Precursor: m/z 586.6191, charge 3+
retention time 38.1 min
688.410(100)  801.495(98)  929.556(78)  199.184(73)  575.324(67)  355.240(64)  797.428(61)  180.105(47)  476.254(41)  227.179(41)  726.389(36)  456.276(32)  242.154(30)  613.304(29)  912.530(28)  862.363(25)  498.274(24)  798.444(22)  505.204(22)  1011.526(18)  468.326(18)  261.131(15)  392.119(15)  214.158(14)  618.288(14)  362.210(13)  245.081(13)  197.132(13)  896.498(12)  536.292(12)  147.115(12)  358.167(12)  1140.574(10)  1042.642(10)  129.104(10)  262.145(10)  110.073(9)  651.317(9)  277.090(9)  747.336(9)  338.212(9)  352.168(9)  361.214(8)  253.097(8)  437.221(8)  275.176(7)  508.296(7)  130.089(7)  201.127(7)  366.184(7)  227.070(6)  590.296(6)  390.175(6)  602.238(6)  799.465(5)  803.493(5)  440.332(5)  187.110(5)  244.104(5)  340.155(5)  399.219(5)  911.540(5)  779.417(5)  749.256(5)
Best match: IM(ox)EDLEDVALDHVDK
Confidence: 99%
Could also be: n/a
Theoretical neutral mass: 1756.8189 Da
Share of listed intensity explained: 32%
Protein: Ankyrin repeat and death domain-containing protein 1A (ANKDD1A, Q495B1)
Protein's organism: Homo sapiens
Residues whose order the peaks leave open: I1-M2
Assigned peaks: 147.115 -> y1 +K | 262.145 -> y2 +D | 361.214 -> y3 +V | 498.274 -> y4 +H | 613.304 -> y5 +D | 726.389 -> y6 +L | 797.428 -> y7 +A | 399.219 -> y7(2+) | 896.498 -> y8 +V | 1011.526 -> y9 +D | 1140.574 -> y10 +E | 261.131 -> b2 +IM(ox) | 390.175 -> b3 +E | 505.204 -> b4 +D | 618.288 -> b5 +L | 747.336 -> b6 +E | 862.363 -> b7 +D | 129.104 -> y1-18 | 130.089 -> y1-17 | 779.417 -> y7-18 | 197.132 -> b2-64 | 590.296 -> a5 | 340.155 -> internal-EDL-18 | 352.168 -> internal-DHV | 358.167 -> internal-EDL | 366.184 -> internal-LDH | 392.119 -> internal-M(ox)ED | 437.221 -> internal-ALDH | 110.073 -> immonium H

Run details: Derived from Homo sapiens. Fragmentation used: HCD.